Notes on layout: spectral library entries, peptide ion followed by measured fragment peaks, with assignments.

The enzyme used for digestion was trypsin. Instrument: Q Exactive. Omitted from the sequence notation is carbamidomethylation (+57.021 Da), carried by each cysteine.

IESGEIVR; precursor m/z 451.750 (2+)
101.071 ... 0.01 | 102.056 ... 0.14 [imm. E] | 110.072 ... 0.28 | 112.087 ... 0.04 [imm. R-17]
113.071 ... 0.01 | 115.087 ... 0.01 | 116.071 ... 0.03 | 120.081 ... 0.05
126.055 ... 0.02 | 129.103 ... 0.16 | 130.086 ... 0.07 | 133.043 ... 0.13
136.076 ... 0.14 | 141.066 ... 0.02 | 145.061 ... 0.02 [int SG] | 147.113 ... 0.07
158.092 ... 0.12 [y1-17] | 167.081 ... 0.04 | 175.119 ... 0.66 [y1] | 183.113 ... 0.02
185.165 ... 0.02 | 187.071 ... 0.06 [int GE] | 188.103 ... 0.02 | 197.129 ... 0.19
198.086 ... 0.03 | 199.181 ... 0.49 | 215.139 ... 0.51 [a2] | 216.098 ... 0.04
217.083 ... 0.04 [int ES] | 221.103 ... 0.02 | 225.100 ... 0.02 | 225.121 ... 0.02 [b2-18]
227.176 ... 0.08 | 243.133 ... 0.18 [b2] | 248.159 ... 0.04 | 257.160 ... 0.08 [y2-17]
262.151 ... 0.03 | 273.120 ... 0.07 | 274.104 ... 0.23 [int ESG] | 274.188 ... 0.04 [y2]
287.174 ... 0.02 [y5^2] | 297.156 ... 0.03 | 300.156 ... 0.02 [int GEI] | 315.166 ... 0.03
338.041 ... 0.02 | 344.157 ... 0.08 | 353.123 ... 0.02 | 361.184 ... 0.14
387.189 ... 0.04 [b4] | 387.272 ... 0.18 [y3] | 403.145 ... 0.03 [int ESGE] | 426.166 ... 0.02
444.321 ... 0.04 | 460.251 ... 0.09 | 561.298 ... 0.09 | 573.335 ... 0.10 [y5]
657.330 ... 0.07 | 658.318 ... 0.14 | 660.368 ... 1.00 [y6] | 675.342 ... 0.68
728.993 ... 0.02 | 771.398 ... 0.12 [y7-18] | 772.385 ... 0.04 [y7-17] | 788.425 ... 0.05
789.412 ... 0.51 [y7] | 893.494 ... 0.03
Reliability: 99%

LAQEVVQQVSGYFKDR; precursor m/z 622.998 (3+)
101.070 ... 0.57 [imm. Q] | 102.055 ... 0.14 [imm. E] | 104.054 ... 0.10 | 110.072 ... 0.17
120.081 ... 0.33 [imm. F] | 129.066 ... 0.13 | 129.103 ... 0.43 | 130.087 ... 0.14
136.076 ... 0.53 [imm. Y] | 143.119 ... 0.05 | 146.093 ... 0.05 | 147.113 ... 0.16
157.134 ... 0.51 [a2] | 171.114 ... 0.05 | 171.150 ... 0.10 | 173.130 ... 0.07
175.120 ... 0.56 [y1] | 183.113 ... 0.10 | 185.093 ... 0.03 | 185.129 ... 0.22 [b2]
185.166 ... 0.52 | 187.072 ... 0.06 | 187.108 ... 0.09 [int VS] | 187.145 ... 0.13
199.181 ... 0.12 | 200.104 ... 0.13 [int AQ] | 200.140 ... 0.10 [int VQ-28] | 201.125 ... 0.24 [int EV-28]
212.103 ... 0.04 | 213.088 ... 0.04 | 213.160 ... 0.13 | 215.139 ... 0.09
226.119 ... 0.03 | 227.176 ... 0.06 | 228.136 ... 0.27 [int VQ] | 229.119 ... 0.14 [int EV]
230.112 ... 0.04 [int QE-28] | 233.165 ... 0.06 | 239.116 ... 0.06 | 240.099 ... 0.18 [int QE-18]
241.083 ... 0.05 | 249.161 ... 0.04 | 257.126 ... 0.10 [int QQ] | 258.108 ... 0.12 [int QE]
268.168 ... 0.04 | 290.146 ... 0.05 [y2] | 310.215 ... 0.03 | 312.154 ... 0.03
313.188 ... 0.06 [b3] | 315.178 ... 0.04 | 328.188 ... 0.20 [int EVV] | 329.145 ... 0.15 [int AQE]
339.166 ... 0.15 [int QEV-18] | 340.150 ... 0.11 | 344.147 ... 0.06 | 356.192 ... 0.08 [int VQQ]
357.178 ... 0.09 [int QEV] | 411.228 ... 0.04 | 418.241 ... 0.05 [y3] | 428.215 ... 0.05 [int AQEV]
431.176 ... 0.08 | 436.716 ... 0.05 [y7^2] | 438.237 ... 0.05 | 439.219 ... 0.07
442.228 ... 0.08 [b4] | 505.279 ... 0.04 | 520.615 ... 0.03 | 541.770 ... 0.04 [y9-17^2]
565.309 ... 0.19 [y4] | 578.775 ... 0.03 | 603.784 ... 0.05 | 606.295 ... 0.06
614.315 ... 0.04 [y10^2] | 619.296 ... 0.04 | 663.326 ... 0.04 | 664.340 ... 0.05
673.365 ... 0.07 | 713.387 ... 0.05 [y12^2] | 728.375 ... 0.04 [y5] | 775.414 ... 0.04
785.396 ... 0.43 [y6] | 819.407 ... 0.15 | 870.386 ... 0.04 | 872.430 ... 1.00 [y7]
918.464 ... 0.06 | 971.500 ... 0.57 [y8] | 1033.507 ... 0.20 | 1099.551 ... 0.49 [y9]
1155.539 ... 0.08 | 1192.567 ... 0.07 | 1193.542 ... 0.05 | 1209.596 ... 0.31 [y10-18]
1210.576 ... 0.06 [y10-17] | 1227.604 ... 0.20 [y10] | 1284.583 ... 0.06 | 1326.678 ... 0.14 [y11]
1492.634 ... 0.06 | 1566.866 ... 0.06 | 1769.592 ... 0.07 | 1785.896 ... 0.06
Reliability: 99%

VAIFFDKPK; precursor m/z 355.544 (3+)
103.055 ... 0.03 | 120.081 ... 1.00 [imm. F] | 129.103 ... 0.56 [y1-18] | 130.087 ... 0.04 [y1-17]
143.119 ... 0.15 [a2] | 147.113 ... 0.08 [y1] | 157.134 ... 0.57 [int AI-28] | 171.113 ... 0.05 [b2]
175.120 ... 0.03 | 185.129 ... 0.07 [int AI] | 209.092 ... 0.03 | 226.120 ... 0.18
226.155 ... 0.14 [y2-18] | 233.166 ... 0.09 | 244.129 ... 0.21 [int DK] | 244.166 ... 0.34 [y2]
263.101 ... 0.02 [int FD] | 267.150 ... 0.18 [int FF-28] | 272.173 ... 0.01 | 284.195 ... 0.01 [b3]
285.011 ... 0.11 | 295.145 ... 0.04 [int FF] | 372.263 ... 0.12 [y3] | 381.158 ... 0.01
391.197 ... 0.02 [int FDK] | 410.173 ... 0.07 [int FFD] | 453.145 ... 0.01 | 487.289 ... 0.09 [y4]
538.265 ... 0.01 [int FFDK] | 616.343 ... 0.01 [y5-18] | 634.358 ... 0.15 [y5] | 781.425 ... 0.14 [y6]
Reliability: 99%

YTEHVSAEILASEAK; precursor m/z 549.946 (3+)
101.071 ... 0.06 | 102.055 ... 0.34 [imm. E] | 104.053 ... 0.04 | 110.072 ... 0.44 [imm. H]
119.049 ... 0.06 | 120.081 ... 0.32 | 129.066 ... 0.09 | 129.103 ... 0.49 [y1-18]
130.086 ... 0.25 [y1-17] | 131.082 ... 0.05 [int SA-28] | 136.076 ... 0.68 [imm. Y] | 141.066 ... 0.06 [int SA-18]
147.113 ... 0.42 [y1] | 157.134 ... 0.10 [int LA-28] | 159.076 ... 0.12 [int SA] | 169.134 ... 0.04
173.129 ... 0.36 | 175.119 ... 0.10 | 185.129 ... 0.14 [int LA] | 189.087 ... 0.06 [int SE-28]
192.102 ... 0.10 | 196.145 ... 0.24 | 197.128 ... 0.23 | 199.071 ... 0.05 [int SE-18]
199.180 ... 0.06 [int IL-28] | 200.139 ... 0.12 [y2-18] | 201.087 ... 0.10 [int AE] | 201.124 ... 0.14 [y2-17]
207.113 ... 0.05 | 209.141 ... 0.09 | 214.155 ... 0.22 | 215.139 ... 0.05
217.081 ... 0.15 [int SE] | 218.150 ... 0.71 [y2] | 221.104 ... 0.07 | 224.140 ... 0.05
227.175 ... 0.06 [int IL] | 228.113 ... 0.04 | 230.078 ... 0.07 | 237.132 ... 0.10
249.098 ... 0.10 [int EH-18] | 254.149 ... 0.05 [int LAS-18] | 258.145 ... 0.07 [int VSA] | 267.108 ... 0.15 [int EH]
270.108 ... 0.26 [int SAE-18] | 272.161 ... 0.06 [int LAS] | 274.118 ... 0.04 | 288.119 ... 0.26 [int SAE]
329.182 ... 0.18 [y3-18] | 339.165 ... 0.04 | 347.193 ... 0.09 [y3] | 350.150 ... 0.05
359.157 ... 0.10 [int ASEA] | 366.177 ... 0.07 [int EHV] | 368.156 ... 0.13 [int TEH] | 369.190 ... 0.14
383.191 ... 0.06 | 386.215 ... 0.41 | 397.171 ... 0.06 | 401.206 ... 0.05 [int SAEI]
434.225 ... 0.51 [y4] | 454.194 ... 0.07 | 467.224 ... 0.07 [int TEHV] | 487.252 ... 0.09 [y5-18]
503.225 ... 0.16 [a4] | 505.262 ... 1.00 [y5] | 513.209 ... 0.05 [b4-18] | 517.255 ... 0.16
524.247 ... 0.09 | 531.221 ... 0.39 [b4] | 541.280 ... 0.06 | 541.767 ... 0.06
599.351 ... 0.12 | 602.291 ... 0.16 [a5] | 618.345 ... 0.65 [y6] | 630.284 ... 0.43 [b5]
655.327 ... 0.06 | 684.438 ... 0.07 | 687.357 ... 0.05 | 699.308 ... 0.08 [b6-18]
712.435 ... 0.18 | 717.322 ... 0.17 [b6] | 731.429 ... 0.14 [y7] | 744.384 ... 0.25
754.334 ... 0.11 | 770.347 ... 0.17 [b7-18] | 783.378 ... 0.06 | 788.358 ... 0.25 [b7]
797.521 ... 0.08 | 818.330 ... 0.05 | 825.522 ... 0.09 | 842.379 ... 0.06
859.408 ... 0.49 | 889.401 ... 0.11 [a8] | 899.379 ... 0.07 | 917.403 ... 0.74 [b8]
926.563 ... 0.05 | 971.440 ... 0.09 | 1030.484 ... 0.16 [b9] | 1058.477 ... 0.25
Reliability: 98%